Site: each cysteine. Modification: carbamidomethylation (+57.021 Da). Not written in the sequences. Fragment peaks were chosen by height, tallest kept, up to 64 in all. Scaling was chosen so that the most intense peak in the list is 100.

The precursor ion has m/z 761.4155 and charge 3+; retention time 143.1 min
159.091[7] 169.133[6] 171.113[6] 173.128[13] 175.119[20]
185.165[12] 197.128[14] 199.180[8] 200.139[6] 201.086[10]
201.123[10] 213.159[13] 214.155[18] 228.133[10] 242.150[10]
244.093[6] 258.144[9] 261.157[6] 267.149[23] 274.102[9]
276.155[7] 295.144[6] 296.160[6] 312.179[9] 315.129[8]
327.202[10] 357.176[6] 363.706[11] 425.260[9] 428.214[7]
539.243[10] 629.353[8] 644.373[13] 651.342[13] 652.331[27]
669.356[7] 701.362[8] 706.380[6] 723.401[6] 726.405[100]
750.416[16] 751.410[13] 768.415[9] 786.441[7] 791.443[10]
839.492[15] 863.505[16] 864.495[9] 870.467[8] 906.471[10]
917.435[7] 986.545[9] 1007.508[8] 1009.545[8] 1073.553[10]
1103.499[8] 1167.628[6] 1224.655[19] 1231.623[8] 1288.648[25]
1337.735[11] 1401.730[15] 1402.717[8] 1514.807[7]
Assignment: QLAENLVIIGGTSM(ox)LPGFLHR 99%
Modifications: oxidation on M14 | Theoretical neutral mass: 2281.2253 Da | Precursor error: -0.3 ppm | Cleavages seen: 13 of 20 | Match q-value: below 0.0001 | From protein: Actin-related protein 10 (Actr10, Q9QZB7) | Protein's organism: Mus musculus
Annotated peaks: 175.119 y1 | 312.179 y2 | 425.260 y3 | 629.353 y5 | 726.405 y6 | 363.706 y6++ | 839.492 y7 | 1073.553 y9 | 1231.623 y11 | 1288.648 y12 | 1401.730 y13 | 701.362 y13++ | 1514.807 y14 | 242.150 b2 | 669.356 b6 | 768.415 b7 | 1167.628 y11-CH4SO | 1224.655 y12-CH4SO | 1337.735 y13-CH4SO | 296.160 b3-NH3 | 539.243 b5-NH3 | 651.342 b6-H2O | 652.331 b6-NH3 | 750.416 b7-H2O | 863.505 b8-H2O | 214.155 a2 | 171.113 internal IG | 185.165 internal LV-CO | 200.139 internal NL-CO | 201.086 internal AE | 213.159 internal LV | 228.133 internal NL | 244.093 internal EN | 315.129 internal AEN | 327.202 internal NLV | 357.176 internal ENL | 428.214 internal LAEN

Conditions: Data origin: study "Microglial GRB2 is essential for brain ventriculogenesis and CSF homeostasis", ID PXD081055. The sample derives from Mus musculus. The sample: material: whole brain; genotype: wild type (Grb2 fl/fl control). The enzyme used for digestion was trypsin. MS instrument: Q Exactive Plus | fragmentation: HCD.